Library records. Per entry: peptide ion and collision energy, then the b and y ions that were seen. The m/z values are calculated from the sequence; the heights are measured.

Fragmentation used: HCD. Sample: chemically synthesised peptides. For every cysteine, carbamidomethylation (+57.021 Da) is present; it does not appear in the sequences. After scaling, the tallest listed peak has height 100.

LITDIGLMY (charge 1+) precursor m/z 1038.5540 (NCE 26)
613.356 = 100 b6
443.250 = 85 b4
726.440 = 70 b7
556.334 = 30 b5
857.480 = 29 b8
227.175 = 13 b2
596.311 = 11 y5
313.122 = 10 y2
812.386 = 6 y7
328.223 = 5 b3
483.227 = 3 y4
711.338 = 3 y6
426.206 = 2 y3

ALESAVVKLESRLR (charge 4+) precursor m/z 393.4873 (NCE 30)
500.817 = 100 y8^2
451.283 = 62 y7^2
629.385 = 60 y11^2
550.351 = 44 y9^2
585.870 = 38 y10^2
266.172 = 29 y4^2
693.907 = 17 y12^2
387.235 = 16 y6^2
419.926 = 13 y11^3
185.128 = 11 b2
175.119 = 9 y1
367.236 = 9 y9^3
390.915 = 7 y10^3
773.463 = 5 y6
531.336 = 4 y4
330.693 = 3 y5^2
334.214 = 3 y8^3
462.940 = 3 y12^3
288.203 = 2 y2
660.379 = 2 y5
901.558 = 2 y7

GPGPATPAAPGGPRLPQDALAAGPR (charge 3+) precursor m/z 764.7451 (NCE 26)
906.497 = 100 y19^2
957.021 = 18 y20^2
786.934 = 15 y16^2
1069.577 = 15 y23^2
481.241 = 10 b6
380.193 = 7 b5
992.540 = 6 y21^2
655.389 = 5 y7
822.452 = 5 y17^2
155.081 = 4 b2
1041.066 = 4 y22^2
857.971 = 3 y18^2
212.103 = 2 b3
309.156 = 2 b4
819.423 = 2 b18^2
175.119 = 1 y1
400.230 = 1 y4
720.367 = 1 b9

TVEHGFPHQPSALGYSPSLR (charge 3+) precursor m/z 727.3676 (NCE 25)
517.246 = 100 b9^2
1147.611 = 69 y11
574.309 = 54 y11^2
779.405 = 46 y7
701.349 = 31 b13^2
1033.485 = 31 b9
644.807 = 23 b12^2
453.217 = 15 b8^2
671.315 = 15 b6
729.860 = 15 b14^2
857.439 = 15 y16^2
905.426 = 15 b8
925.968 = 15 y17^2
990.490 = 15 y18^2
201.123 = 8 b2
609.289 = 8 b11^2
722.383 = 8 y6
755.394 = 8 y14^2
892.489 = 8 y8

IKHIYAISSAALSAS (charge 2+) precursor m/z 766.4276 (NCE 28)
578.330 = 100 b11^2
1155.652 = 56 b11
634.872 = 51 b12^2
678.388 = 47 b13^2
542.811 = 41 b10^2
839.514 = 35 b7
713.906 = 25 b14^2
1268.736 = 24 b12
726.430 = 17 b6
1084.615 = 16 b10
177.087 = 15 y2
264.119 = 15 y3
655.393 = 14 b5
926.546 = 12 b8
492.329 = 11 b4
377.203 = 10 y4
1013.578 = 6 b9
242.186 = 5 b2
379.245 = 5 b3
507.293 = 5 b9^2
106.050 = 4 y1
448.240 = 4 y5
1355.768 = 4 b13
693.341 = 3 y8

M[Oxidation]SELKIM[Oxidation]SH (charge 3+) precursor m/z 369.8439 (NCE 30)
372.707 = 100 y6^2
156.077 = 96 y1
503.228 = 86 y4
316.165 = 71 y5^2
243.109 = 61 y2
390.144 = 48 y3
631.323 = 32 y5
480.745 = 21 y8^2
437.229 = 13 y7^2
235.075 = 12 b2
476.728 = 12 b8^2
303.152 = 11 b5^2
252.118 = 8 y4^2
744.407 = 8 y6
364.117 = 6 b3

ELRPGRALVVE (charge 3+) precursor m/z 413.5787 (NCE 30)
496.804 = 100 b9^2
148.060 = 52 y1
546.338 = 38 b10^2
447.269 = 30 b8^2
247.129 = 5 y2
390.727 = 4 b7^2
399.235 = 3 b3
992.600 = 3 b9
355.209 = 2 b6^2